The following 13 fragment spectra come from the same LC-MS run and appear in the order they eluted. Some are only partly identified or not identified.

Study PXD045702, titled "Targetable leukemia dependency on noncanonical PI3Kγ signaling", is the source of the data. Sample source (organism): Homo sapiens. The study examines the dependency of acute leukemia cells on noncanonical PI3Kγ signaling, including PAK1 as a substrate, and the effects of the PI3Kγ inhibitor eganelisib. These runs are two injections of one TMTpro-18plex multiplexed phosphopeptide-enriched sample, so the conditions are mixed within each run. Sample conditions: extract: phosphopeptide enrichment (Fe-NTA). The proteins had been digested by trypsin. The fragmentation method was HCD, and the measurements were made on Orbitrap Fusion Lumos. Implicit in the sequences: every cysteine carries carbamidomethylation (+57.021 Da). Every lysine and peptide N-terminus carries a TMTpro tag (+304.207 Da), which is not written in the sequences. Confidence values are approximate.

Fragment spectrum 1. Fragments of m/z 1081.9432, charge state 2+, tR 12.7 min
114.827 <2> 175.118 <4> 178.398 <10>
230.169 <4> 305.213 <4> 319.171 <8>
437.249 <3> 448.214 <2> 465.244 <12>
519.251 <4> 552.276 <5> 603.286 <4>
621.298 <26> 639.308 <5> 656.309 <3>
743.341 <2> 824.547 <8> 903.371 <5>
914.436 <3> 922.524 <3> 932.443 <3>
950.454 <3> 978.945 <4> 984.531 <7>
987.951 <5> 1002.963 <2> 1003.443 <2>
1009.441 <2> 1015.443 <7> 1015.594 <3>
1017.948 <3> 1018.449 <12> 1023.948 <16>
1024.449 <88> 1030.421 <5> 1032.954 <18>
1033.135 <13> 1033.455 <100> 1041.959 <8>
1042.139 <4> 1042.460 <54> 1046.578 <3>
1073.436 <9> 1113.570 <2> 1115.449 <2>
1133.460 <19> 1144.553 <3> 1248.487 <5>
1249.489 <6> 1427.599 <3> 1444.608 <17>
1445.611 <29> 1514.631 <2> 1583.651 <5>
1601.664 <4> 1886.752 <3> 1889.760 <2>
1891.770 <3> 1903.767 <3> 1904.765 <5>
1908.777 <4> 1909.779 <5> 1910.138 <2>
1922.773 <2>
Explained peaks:
  175.118 y1 +R
  319.171 y3 +GS
  448.214 y4 +E
  519.251 y5 +A
  656.309 y6 +H
  743.341 y7 +S
  903.371 y8 +C
  1133.460 y10 +TE
  1248.487 y11 +D
  1444.608 y13 +PV
  465.244 b1 +C
  552.276 b2 +S
  1030.421 b6
  1115.449 y10-H2O
  621.298 b3-H3PO4
  932.443 b6-H3PO4
  437.249 a1
  1032.954 precursor-H3PO4^2+
  1073.436 precursor-NH3^2+
  305.213 intact tag
  1249.489 y11 M+1
  1445.611 y13 M+1
Rank 1: CSS[+79.9663]PVDTECSHAEGSR, 99%
Calculated monoisotopic mass: 2161.8730 Da
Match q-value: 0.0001
Protein: Serine/threonine-protein phosphatase 6 regulatory subunit 2 (PPP6R2, O75170)
Position in protein: 769-784
Order not shown by the fragments: P4-V5, T7-E8, G14-S15

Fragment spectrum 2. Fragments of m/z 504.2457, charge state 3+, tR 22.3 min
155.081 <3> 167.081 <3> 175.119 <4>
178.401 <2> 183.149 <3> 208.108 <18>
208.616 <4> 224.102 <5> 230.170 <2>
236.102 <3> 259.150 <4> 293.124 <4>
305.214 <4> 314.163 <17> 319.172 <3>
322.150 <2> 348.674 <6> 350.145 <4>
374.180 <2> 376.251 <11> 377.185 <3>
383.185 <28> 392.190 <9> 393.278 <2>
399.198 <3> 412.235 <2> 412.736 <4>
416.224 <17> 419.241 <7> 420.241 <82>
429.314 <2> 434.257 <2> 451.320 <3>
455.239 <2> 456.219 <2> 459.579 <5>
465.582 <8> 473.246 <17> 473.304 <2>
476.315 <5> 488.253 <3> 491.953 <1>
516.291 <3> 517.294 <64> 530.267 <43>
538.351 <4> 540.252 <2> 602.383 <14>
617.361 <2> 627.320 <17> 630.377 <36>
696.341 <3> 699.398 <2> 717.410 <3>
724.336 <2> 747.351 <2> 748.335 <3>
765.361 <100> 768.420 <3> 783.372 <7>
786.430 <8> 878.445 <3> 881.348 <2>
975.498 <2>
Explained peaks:
  175.119 y1 +R
  319.172 y3 +GS
  416.224 y4 +P
  208.616 y4^2+
  473.246 y5 +G
  530.267 y6 +G
  627.320 y7 +P
  314.163 y7^2+
  881.348 y9 +SS[+79.9663]
  420.241 b1 +D
  517.294 b2 +P
  630.377 b3 +L
  717.410 b4 +S
  399.198 y4-NH3
  455.239 y5-H2O
  456.219 y5-NH3
  696.341 y8-H3PO4
  348.674 y8-H3PO4^2+
  783.372 y9-H3PO4
  392.190 y9-H3PO4^2+
  699.398 b4-H2O
  786.430 b5-H3PO4
  602.383 a3
  155.081 PG internal
  305.214 intact tag
Rank 1: DPLSS[+79.9663]PGGPGSR, 99%
Calculated monoisotopic mass: 1509.7149 Da
Protein: Echinoderm microtubule-associated protein-like 3 (EML3, Q32P44)
Position in protein: 194-205
Order not shown by the fragments: G10-S11

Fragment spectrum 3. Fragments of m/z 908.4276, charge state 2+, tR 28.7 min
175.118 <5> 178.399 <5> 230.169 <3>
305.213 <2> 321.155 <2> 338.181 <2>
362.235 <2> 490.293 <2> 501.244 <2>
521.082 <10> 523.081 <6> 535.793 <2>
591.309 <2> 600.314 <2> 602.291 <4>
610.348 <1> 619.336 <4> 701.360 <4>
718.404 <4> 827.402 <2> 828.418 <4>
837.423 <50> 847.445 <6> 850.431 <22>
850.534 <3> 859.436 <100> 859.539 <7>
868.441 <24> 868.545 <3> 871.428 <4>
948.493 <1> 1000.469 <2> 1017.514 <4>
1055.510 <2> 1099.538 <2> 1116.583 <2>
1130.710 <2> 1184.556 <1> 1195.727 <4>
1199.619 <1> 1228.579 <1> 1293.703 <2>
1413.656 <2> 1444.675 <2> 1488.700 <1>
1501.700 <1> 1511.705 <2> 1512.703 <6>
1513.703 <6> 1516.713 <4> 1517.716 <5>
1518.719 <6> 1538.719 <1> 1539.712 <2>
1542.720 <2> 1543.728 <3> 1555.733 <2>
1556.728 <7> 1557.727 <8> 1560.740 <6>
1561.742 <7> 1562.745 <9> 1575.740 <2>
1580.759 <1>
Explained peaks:
  175.118 y1 +R
  338.181 y2 +Y
  501.244 y3 +Y
  602.291 y4 +T
  701.360 y5 +V
  362.235 b1 +G
  490.293 b2 +Q
  619.336 b3 +E
  718.404 b4 +V
  847.445 b5 +E
  948.493 b6 +T
  321.155 y2-NH3
  871.428 y7-H3PO4
  1000.469 y8-H3PO4
  1099.538 y9-H3PO4
  1228.579 y10-H3PO4
  1017.514 b7-H3PO4
  1116.583 b8-H3PO4
  859.436 precursor-H3PO4^2+
  305.213 intact tag
Rank 1: GQEVETS[+79.9663]VTYYR, 98%
Calculated monoisotopic mass: 1814.8413 Da
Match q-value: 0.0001
Protein: Cytochrome b5 type B (CYB5B, O43169)
Position in protein: 17-28
Order not shown by the fragments: none

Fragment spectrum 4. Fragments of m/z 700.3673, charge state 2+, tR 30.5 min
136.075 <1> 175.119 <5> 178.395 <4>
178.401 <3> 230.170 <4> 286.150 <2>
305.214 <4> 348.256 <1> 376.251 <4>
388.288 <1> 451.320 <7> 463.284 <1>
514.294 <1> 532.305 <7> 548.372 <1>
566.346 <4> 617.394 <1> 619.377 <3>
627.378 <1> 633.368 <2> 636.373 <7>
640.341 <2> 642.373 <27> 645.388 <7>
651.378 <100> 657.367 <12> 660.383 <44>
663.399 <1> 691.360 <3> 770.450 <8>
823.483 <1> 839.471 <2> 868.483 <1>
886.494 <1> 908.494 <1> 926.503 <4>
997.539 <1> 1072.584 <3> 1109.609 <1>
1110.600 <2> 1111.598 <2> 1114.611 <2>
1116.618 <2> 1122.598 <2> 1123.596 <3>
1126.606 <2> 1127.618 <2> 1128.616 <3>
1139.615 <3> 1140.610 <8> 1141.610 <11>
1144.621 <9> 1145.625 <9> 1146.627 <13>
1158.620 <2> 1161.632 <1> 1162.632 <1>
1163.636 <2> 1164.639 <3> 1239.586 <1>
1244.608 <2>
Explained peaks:
  175.119 y1 +R
  657.367 y6
  770.450 y7 +L
  376.251 b1 +A
  463.284 b2 +S
  286.150 y2-NH3
  640.341 y6-NH3
  839.471 y8-H3PO4
  926.503 y9-H3PO4
  532.305 b3-H3PO4
  645.388 b4-H3PO4
  886.494 b7-H3PO4
  348.256 a1
  651.378 precursor-H3PO4^2+
  691.360 precursor-H2O^2+
  305.214 intact tag
Rank 1: ASS[+79.9663]LPGSLQR, 98%
Calculated monoisotopic mass: 1398.7193 Da
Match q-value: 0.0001
Protein: CLIP-associating protein 2 (CLASP2, O75122)
Position in protein: 358-367
Order not shown by the fragments: P5-Q9

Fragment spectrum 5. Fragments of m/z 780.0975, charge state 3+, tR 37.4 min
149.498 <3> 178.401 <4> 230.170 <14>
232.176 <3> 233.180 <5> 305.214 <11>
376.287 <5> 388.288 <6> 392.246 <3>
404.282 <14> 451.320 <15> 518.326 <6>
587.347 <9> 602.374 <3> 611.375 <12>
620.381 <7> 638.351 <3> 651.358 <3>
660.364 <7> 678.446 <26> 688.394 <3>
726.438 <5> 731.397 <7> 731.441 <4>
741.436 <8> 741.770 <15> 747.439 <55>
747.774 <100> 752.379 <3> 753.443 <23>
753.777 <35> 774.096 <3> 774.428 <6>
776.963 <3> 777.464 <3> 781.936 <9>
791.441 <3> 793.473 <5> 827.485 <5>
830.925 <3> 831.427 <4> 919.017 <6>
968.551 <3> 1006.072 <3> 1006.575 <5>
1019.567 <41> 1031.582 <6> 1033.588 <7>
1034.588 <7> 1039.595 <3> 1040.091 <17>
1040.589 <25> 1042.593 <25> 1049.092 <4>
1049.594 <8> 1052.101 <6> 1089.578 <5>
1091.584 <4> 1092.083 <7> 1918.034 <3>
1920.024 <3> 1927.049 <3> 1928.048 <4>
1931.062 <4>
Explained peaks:
  451.320 y1 +K
  678.446 y4 +GGL
  793.473 y5 +D
  1019.567 y7 +PE
  726.438 y8^2+ +K
  776.963 y9^2+ +T
  827.485 y10^2+ +T
  404.282 b1 +V
  518.326 b2 +N
  660.364 b6^2+
  830.925 b9^2+ +PED
  919.017 y12-H3PO4^2+
  587.347 b3-H3PO4
  688.394 b4-H3PO4
  611.375 b6-H3PO4^2+
  651.358 b6-H2O^2+
  781.936 b9-H3PO4^2+
  376.287 a1
  747.439 precursor-H3PO4^3+
  774.096 precursor-H2O^3+
  774.428 precursor-NH3^3+
  305.214 intact tag
  747.774 precursor-H3PO4^3+ M+1
  777.464 y9^2+ M+1
  831.427 b9^2+ M+1
Rank 1: VNS[+79.9663]TTKPEDGGLK, 98%
Calculated monoisotopic mass: 2337.2763 Da
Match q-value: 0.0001
Protein: DDB1- and CUL4-associated factor 1 (DCAF1, Q9Y4B6)
Position in protein: 253-265
Order not shown by the fragments: P7-E8, G10-L12

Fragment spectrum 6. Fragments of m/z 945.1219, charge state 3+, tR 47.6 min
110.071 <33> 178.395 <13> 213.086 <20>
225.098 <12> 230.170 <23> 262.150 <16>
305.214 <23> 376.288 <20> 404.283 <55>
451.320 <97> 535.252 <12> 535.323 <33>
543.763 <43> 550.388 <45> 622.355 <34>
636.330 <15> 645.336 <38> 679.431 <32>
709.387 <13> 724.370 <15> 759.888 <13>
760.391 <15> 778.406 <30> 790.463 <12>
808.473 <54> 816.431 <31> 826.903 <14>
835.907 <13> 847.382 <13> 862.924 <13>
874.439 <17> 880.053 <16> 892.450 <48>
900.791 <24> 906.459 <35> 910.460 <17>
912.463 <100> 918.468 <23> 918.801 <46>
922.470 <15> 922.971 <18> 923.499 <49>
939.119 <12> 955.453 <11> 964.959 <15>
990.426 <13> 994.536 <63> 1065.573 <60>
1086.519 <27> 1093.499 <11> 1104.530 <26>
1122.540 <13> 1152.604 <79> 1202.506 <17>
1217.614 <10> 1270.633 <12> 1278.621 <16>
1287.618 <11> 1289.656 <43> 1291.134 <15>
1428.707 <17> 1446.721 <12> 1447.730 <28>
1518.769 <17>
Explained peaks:
  451.320 y1 +K
  550.388 y2 +V
  679.431 y3 +E
  808.473 y4 +E
  923.499 y5 +D
  994.536 y6 +A
  1065.573 y7 +A
  1152.604 y8 +S
  1289.656 y9 +H
  645.336 y9^2+
  1447.730 y11 +GT
  724.370 y11^2+
  1518.769 y12 +A
  759.888 y12^2+
  816.431 y13^2+ +L
  922.470 y15^2+ +PD
  404.283 b1 +V
  535.323 b2 +M
  622.355 b3 +S
  709.387 b4 +S
  990.426 b6 +S[+79.9663]N
  1202.506 b8 +PD
  790.463 y4-H2O
  636.330 y9-H2O^2+
  778.406 b5-H3PO4
  892.450 b6-H3PO4
  1104.530 b8-H3PO4
  1217.614 b9-H3PO4
  1446.721 b12-H3PO4
  835.907 b14-H3PO4^2+
  1093.499 b19-H3PO4^2+
  376.288 a1
  912.463 precursor-H3PO4^3+
  939.119 precursor-H2O^3+
  213.086 PD internal
  225.098 HS internal
  110.071 H immonium
  305.214 intact tag
  760.391 y12^2+ M+1
  922.971 y15^2+ M+1
Rank 1: VMSSS[+79.9663]NPDLAGTHSAADEEVK, 90% / VMSS[+79.9663]SNPDLAGTHSAADEEVK, 10%
Calculated monoisotopic mass: 2832.3498 Da
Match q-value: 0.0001
Protein: Dedicator of cytokinesis protein 8 (DOCK8, Q8NF50)
Position in protein: 900-920
Order not shown by the fragments: S5-N6, P7-D8, G11-T12

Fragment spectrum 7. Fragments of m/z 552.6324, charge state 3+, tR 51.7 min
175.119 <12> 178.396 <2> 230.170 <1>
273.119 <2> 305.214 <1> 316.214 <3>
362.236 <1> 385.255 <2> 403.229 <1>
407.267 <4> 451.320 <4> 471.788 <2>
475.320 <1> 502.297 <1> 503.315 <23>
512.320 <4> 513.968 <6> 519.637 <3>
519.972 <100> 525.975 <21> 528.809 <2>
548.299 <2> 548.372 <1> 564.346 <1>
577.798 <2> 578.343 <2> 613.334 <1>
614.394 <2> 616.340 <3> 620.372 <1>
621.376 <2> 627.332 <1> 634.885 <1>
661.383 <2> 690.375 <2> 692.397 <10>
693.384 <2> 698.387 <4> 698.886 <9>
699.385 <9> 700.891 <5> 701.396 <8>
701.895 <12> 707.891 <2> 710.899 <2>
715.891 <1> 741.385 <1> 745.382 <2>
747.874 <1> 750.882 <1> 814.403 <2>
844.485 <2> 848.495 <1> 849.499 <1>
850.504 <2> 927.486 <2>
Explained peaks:
  175.119 y1 +R
  403.229 y3 +ID
  502.297 y4 +V
  616.340 y5 +N
  745.382 y6 +E
  362.236 b1 +G
  475.320 b2 +I
  316.214 b3^2+ +R
  577.798 b7^2+
  627.332 b8^2+ +V
  741.385 b10^2+ +ID
  273.119 y2-NH3
  814.403 y7-H3PO4
  927.486 y8-H3PO4
  614.394 b3-NH3
  407.267 b5-H3PO4^2+
  471.788 b6-H3PO4^2+
  528.809 b7-H3PO4^2+
  578.343 b8-H3PO4^2+
  634.885 b9-H3PO4^2+
  692.397 b10-H3PO4^2+
  519.972 precursor-H3PO4^3+
  305.214 intact tag
Rank 1: GIRLS[+79.9663]ENVIDR, 99%
Calculated monoisotopic mass: 1654.8728 Da
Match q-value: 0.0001
Protein: MICOS complex subunit MIC19 (CHCHD3, Q9NX63)
Position in protein: 25-35
Order not shown by the fragments: L4-S5, I9-D10

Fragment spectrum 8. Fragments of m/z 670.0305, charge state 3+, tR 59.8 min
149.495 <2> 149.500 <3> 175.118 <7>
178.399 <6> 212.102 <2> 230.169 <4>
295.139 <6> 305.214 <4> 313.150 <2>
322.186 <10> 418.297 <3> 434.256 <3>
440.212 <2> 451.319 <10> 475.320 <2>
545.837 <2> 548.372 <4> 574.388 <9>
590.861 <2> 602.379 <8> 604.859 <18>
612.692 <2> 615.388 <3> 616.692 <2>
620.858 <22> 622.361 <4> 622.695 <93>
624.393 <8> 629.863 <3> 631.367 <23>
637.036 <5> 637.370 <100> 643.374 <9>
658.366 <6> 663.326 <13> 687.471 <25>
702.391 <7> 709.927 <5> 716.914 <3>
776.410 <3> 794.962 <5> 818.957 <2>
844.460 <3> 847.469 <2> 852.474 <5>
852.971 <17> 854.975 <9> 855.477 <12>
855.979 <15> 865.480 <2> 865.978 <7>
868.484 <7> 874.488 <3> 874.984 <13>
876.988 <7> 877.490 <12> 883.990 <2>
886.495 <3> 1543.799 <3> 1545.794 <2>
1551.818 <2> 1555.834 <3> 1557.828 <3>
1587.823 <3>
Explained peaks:
  175.118 y1 +R
  322.186 y2 +F
  434.256 b1 +E
  663.326 b3 +ND
  776.410 b4 +I
  604.859 b5^2+ +K
  709.927 b7^2+ +PL
  702.391 y6-H3PO4
  624.393 y8-H3PO4^2+
  794.962 b9-H3PO4^2+
  637.370 precursor-H3PO4^3+
  305.214 intact tag
Rank 1: ENDIKPLTS[+79.9663]FR, 80% / ENDIKPLT[+79.9663]SFR, 20%
Protein: Delta(14)-sterol reductase LBR (LBR, Q14739)
Position in protein: 51-61

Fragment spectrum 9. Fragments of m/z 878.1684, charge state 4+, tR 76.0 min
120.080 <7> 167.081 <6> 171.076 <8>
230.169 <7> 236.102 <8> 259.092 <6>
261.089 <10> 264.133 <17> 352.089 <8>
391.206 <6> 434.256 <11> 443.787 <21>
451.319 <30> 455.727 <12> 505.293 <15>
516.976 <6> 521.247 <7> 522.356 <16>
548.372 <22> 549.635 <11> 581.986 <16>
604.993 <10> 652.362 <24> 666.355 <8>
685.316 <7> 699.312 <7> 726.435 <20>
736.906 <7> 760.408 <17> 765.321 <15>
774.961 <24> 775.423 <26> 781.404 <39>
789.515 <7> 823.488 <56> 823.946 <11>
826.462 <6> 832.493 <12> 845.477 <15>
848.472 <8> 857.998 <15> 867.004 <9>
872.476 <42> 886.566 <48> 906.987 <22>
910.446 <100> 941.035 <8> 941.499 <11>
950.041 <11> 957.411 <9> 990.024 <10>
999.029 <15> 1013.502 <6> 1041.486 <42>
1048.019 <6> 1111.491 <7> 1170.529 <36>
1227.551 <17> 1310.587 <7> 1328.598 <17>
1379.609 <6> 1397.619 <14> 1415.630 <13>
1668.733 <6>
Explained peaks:
  451.319 y1 +K
  522.356 y2 +A
  789.515 y5 +PGL
  886.566 y6 +P
  443.787 y6^2+
  775.423 y12^2+
  823.946 y13^2+ +P
  549.635 y13^3+
  872.476 y14^2+ +P
  581.986 y14^3+
  1048.019 y17^2+ +PSS[+79.9663]
  434.256 b1 +E
  505.293 b2 +A
  652.362 b3 +F
  781.404 b4 +E
  910.446 b5 +E
  1041.486 b6 +M
  1170.529 b7 +E
  1227.551 b8 +G
  1328.598 b9 +T
  1415.630 b10 +S
  726.435 y12-H3PO4^2+
  774.961 y13-H3PO4^2+
  823.488 y14-H3PO4^2+
  906.987 y15-H3PO4^2+
  999.029 y17-H3PO4^2+
  1310.587 b9-H2O
  1397.619 b10-H2O
  1668.733 b13-H3PO4
  259.092 EE internal
  261.089 EM internal
  352.089 PSS[+79.9663] internal
  120.080 F immonium
Rank 1: EAFEEMEGTSPSS[+79.9663]PPPSGVRS[+79.9663]PPGLAK, 65% / EAFEEMEGTSPSS[+79.9663]PPPS[+79.9663]GVRSPPGLAK, 20% / EAFEEMEGTSPS[+79.9663]SPPPSGVRS[+79.9663]PPGLAK, 10%
Protein: Tensin-1 (TNS1, Q9HBL0)
Position in protein: 1076-1102

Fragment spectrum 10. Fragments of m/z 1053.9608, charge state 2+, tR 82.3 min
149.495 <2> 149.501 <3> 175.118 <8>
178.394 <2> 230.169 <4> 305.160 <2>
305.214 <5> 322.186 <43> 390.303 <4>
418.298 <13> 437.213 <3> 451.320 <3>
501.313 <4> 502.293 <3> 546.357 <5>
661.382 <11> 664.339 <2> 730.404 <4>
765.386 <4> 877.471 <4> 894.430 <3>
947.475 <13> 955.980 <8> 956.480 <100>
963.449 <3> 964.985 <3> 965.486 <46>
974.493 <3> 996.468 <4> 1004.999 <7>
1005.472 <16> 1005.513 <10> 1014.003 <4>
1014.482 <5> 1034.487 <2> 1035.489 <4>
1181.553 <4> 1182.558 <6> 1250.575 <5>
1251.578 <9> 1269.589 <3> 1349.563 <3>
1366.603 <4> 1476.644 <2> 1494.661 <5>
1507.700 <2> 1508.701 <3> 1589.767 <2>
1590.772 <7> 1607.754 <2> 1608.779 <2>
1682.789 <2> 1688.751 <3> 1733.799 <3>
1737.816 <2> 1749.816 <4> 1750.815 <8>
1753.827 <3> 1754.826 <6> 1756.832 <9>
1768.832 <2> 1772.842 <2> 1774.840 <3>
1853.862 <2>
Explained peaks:
  175.118 y1 +R
  322.186 y2 +F
  437.213 y3 +D
  664.339 y5 +NL
  765.386 y6 +T
  894.430 y7 +E
  418.298 b1 +L
  546.357 b2 +Q
  661.382 b3 +D
  305.160 y2-NH3
  963.449 y8-H3PO4
  1034.487 y9-H3PO4
  1181.553 y10-H3PO4
  730.404 b4-H3PO4
  877.471 b5-H3PO4
  390.303 a1
  305.214 intact tag
  1182.558 y10-H3PO4 M+1
Rank 1: LQDS[+79.9663]FAS[+79.9663]ETNLDFR, 99%
Calculated monoisotopic mass: 2105.9033 Da
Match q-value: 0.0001
Protein: Nuclear pore complex protein Nup205 (NUP205, Q92621)
Position in protein: 1936-1949
Order not shown by the fragments: S4-S7, N10-L11

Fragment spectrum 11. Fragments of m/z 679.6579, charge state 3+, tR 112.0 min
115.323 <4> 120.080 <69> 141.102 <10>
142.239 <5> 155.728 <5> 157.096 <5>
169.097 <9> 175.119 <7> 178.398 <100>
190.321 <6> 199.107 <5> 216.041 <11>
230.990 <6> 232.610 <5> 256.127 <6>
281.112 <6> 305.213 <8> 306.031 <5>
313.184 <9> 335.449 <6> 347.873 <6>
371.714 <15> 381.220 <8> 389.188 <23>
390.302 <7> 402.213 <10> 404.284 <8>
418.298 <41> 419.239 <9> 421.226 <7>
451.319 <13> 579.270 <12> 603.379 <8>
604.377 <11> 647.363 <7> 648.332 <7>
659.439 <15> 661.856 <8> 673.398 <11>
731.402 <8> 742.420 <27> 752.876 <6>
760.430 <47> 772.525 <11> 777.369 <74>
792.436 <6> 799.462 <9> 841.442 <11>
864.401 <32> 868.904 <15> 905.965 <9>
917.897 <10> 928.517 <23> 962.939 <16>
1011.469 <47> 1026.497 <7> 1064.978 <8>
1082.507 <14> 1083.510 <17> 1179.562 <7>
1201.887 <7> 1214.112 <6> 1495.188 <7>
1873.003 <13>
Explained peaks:
  175.119 y1 +R
  419.239 y3 +PF
  579.270 y4 +C
  777.369 y6 +PT
  389.188 y6^2+
  864.401 y7 +S
  1011.469 y8 +F
  1082.507 y9 +A
  1179.562 y10 +P
  418.298 b1 +L
  604.377 b2 +W
  1026.497 b6
  402.213 y3-NH3
  673.398 b3-H2O
  760.430 b4-H3PO4
  928.517 b6-H3PO4
  390.302 a1
  141.102 PA-CO internal
  169.097 PA internal
  199.107 PT internal
  120.080 F immonium
  305.213 intact tag
  1083.510 y9 M+1
Rank 1: LWSS[+79.9663]PAFSPTCPFR, 50% / LWS[+79.9663]SPAFSPTCPFR, 50%
Protein: C-myc promoter-binding protein (DENND4A, Q7Z401)
Position in protein: 1279-1292

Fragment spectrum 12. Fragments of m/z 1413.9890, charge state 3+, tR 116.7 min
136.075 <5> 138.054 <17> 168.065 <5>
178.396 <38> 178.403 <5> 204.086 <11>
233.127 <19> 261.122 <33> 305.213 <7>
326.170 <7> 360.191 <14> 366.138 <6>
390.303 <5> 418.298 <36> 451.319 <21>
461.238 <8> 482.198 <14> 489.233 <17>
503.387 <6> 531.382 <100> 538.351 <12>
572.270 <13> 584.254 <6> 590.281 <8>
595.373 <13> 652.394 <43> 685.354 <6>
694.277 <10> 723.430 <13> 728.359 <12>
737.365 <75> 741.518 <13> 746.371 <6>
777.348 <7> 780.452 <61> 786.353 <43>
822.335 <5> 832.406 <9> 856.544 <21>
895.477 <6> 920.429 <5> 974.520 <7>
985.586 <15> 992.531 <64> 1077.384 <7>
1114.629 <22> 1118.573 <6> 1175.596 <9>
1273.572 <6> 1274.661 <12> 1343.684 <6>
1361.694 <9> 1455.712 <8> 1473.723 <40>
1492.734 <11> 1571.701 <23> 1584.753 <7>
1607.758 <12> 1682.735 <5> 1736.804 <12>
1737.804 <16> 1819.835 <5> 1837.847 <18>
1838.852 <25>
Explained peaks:
  451.319 y1 +K
  538.351 y2 +S
  595.373 y3 +G
  652.394 y4 +G
  723.430 y5 +A
  780.452 y6 +G
  895.477 y7 +D
  992.531 y8 +P
  1273.572 y11 +GGS[+79.9663]
  1571.701 y15
  786.353 y15^2+
  418.298 b1 +L
  531.382 b2 +I
  741.518 b4 +PL
  856.544 b5 +D
  985.586 b6 +E
  1114.629 b7 +E
  1274.661 b8 +C
  1361.694 b9 +S
  1492.734 b10 +M
  1607.758 b11 +D
  1736.804 b12 +E
  1837.847 b13 +T
  974.520 y8-H2O
  1118.573 y10-H3PO4
  1175.596 y11-H3PO4
  1473.723 y15-H3PO4
  737.365 y15-H3PO4^2+
  777.348 y15-H2O^2+
  1682.735 y16-H2O
  1343.684 b9-H2O
  1819.835 b13-H2O
  390.303 a1
  503.387 a2
  233.127 PY-CO internal
  261.122 PY internal
  326.170 PLD internal
  360.191 PYV internal
  461.238 TPYV internal
  489.233 PYVE internal
  584.254 PLDEE internal
  590.281 PYVET internal
  136.075 Y immonium
  305.213 intact tag
  1737.804 b12 M+1
  1838.852 b13 M+1
Rank 1: LIPLDEECSMDETPYVETLEPGGSGGS[+79.9663]PDGAGGSK, 99%
Calculated monoisotopic mass: 4238.9410 Da
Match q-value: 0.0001
Protein: Serine/threonine-protein phosphatase 1 regulatory subunit 10 (PPP1R10, Q96QC0)
Position in protein: 519-553
Order not shown by the fragments: P3-L4, P14-E20, P21-S24, G25-S27

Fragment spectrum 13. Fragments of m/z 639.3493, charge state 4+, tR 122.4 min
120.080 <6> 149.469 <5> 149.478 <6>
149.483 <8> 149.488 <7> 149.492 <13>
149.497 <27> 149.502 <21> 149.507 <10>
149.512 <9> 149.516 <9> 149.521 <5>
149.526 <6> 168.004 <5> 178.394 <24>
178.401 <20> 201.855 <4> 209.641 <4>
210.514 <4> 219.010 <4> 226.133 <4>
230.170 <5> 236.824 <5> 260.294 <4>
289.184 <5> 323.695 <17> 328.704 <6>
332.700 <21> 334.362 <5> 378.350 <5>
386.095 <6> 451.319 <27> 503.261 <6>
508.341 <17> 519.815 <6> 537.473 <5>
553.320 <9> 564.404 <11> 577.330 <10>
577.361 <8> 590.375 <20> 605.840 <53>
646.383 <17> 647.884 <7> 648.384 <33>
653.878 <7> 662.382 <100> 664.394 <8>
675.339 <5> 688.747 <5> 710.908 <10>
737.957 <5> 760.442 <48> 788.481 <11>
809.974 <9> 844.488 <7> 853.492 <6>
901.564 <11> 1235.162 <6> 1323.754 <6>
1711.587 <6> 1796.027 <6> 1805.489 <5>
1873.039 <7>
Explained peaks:
  451.319 y1 +K
  508.341 y2 +G
  675.339 y3 +S[+79.9663]
  788.481 b5
  901.564 b6 +L
  519.815 b7^2+ +H
  577.330 b8^2+ +D
  605.840 b9^2+ +G
  1323.754 b10 +I
  662.382 b10^2+
  710.908 b11^2+ +P
  760.442 b12^2+ +V
  809.974 b13^2+ +V
  853.492 b14^2+ +S
  577.361 y3-H3PO4
  289.184 y3-H3PO4^2+
  664.394 y4-H3PO4
  332.700 y4-H3PO4^2+
  844.488 b14-H2O^2+
Rank 1: DLAALLHDGIPVVSSSS[+79.9663]GK, 99%
Calculated monoisotopic mass: 2553.3701 Da
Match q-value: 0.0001
Protein: Apoptotic protease-activating factor 1 (APAF1, O14727)
Position in protein: 82-100
Order not shown by the fragments: D1-L5